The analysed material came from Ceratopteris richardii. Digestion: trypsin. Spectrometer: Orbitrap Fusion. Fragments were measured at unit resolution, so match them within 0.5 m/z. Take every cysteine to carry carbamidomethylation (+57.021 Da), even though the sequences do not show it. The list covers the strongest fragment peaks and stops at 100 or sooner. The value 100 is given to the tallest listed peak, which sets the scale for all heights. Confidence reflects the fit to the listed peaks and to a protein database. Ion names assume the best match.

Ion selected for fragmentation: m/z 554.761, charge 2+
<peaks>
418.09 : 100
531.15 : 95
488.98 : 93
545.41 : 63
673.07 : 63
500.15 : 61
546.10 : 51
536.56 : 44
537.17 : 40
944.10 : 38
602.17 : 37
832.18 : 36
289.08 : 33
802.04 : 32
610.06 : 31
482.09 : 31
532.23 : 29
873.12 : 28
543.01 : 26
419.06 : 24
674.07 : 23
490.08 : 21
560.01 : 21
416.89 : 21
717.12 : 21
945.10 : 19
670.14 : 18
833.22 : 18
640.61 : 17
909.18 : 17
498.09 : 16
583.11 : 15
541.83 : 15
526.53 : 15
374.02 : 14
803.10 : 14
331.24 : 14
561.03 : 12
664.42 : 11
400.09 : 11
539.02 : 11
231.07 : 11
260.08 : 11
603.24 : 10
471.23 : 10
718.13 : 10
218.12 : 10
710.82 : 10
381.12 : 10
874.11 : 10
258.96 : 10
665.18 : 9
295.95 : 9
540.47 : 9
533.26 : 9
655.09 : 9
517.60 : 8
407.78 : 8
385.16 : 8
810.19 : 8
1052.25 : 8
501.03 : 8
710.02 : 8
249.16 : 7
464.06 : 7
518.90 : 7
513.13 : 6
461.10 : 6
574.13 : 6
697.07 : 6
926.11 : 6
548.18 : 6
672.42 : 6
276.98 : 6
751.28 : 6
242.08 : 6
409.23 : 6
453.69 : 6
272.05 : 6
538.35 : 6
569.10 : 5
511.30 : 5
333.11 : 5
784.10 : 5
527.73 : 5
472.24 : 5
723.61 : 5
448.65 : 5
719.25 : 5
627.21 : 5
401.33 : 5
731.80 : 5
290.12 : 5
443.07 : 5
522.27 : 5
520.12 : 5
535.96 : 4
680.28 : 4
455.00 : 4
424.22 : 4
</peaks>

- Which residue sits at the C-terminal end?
  Lysine (K)

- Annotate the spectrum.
    218.12 y2 +AK
  289.08 y3 +A
  418.09 y4 +E
  531.15 y5 +L
  602.17 y6 +A
  717.12 y7 +D
  832.18 y8 +D
  276.98 b2 +EF
  272.05 y3-NH3
  400.09 y4-H2O
  513.13 y5-H2O
  258.96 b2-H2O
  374.02 b3-H2O
  488.98 b4-H2O
  560.01 b5-H2O
  873.12 b8-H2O
  545.41 precursor-H2O²⁺
  419.06 y4 M+1
  490.08 b4-H2O M+1
  532.23 y5 M+1
  603.24 y6 M+1
  718.13 y7 M+1
  833.22 y8 M+1
  874.11 b8-H2O M+1

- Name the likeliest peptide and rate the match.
  EFDDALEAAK
Estimated confidence: 99%

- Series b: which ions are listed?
  b2.

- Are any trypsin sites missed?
  None.

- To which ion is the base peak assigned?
  What appears at m/z 418.09 is y4, namely the last 4 residues (EAAK), charge 1+.